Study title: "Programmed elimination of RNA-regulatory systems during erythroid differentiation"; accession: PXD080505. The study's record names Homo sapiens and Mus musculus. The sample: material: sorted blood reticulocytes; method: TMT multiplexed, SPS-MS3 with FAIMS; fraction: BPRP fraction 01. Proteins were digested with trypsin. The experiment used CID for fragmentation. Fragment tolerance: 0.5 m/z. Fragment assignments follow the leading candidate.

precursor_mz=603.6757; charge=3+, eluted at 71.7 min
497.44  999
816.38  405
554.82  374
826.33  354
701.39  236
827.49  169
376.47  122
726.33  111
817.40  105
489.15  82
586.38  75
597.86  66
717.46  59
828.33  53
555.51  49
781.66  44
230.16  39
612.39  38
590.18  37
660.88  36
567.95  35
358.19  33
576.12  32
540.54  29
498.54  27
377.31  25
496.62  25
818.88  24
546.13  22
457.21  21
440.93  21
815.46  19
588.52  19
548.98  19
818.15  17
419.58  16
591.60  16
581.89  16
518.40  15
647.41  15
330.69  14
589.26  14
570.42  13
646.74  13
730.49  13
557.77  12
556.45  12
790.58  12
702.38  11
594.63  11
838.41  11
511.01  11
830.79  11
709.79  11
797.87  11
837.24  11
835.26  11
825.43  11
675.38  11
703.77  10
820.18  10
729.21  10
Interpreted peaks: no ion series assigned
Plausible peptides: not identified
Neutral mass: 1808.005 Da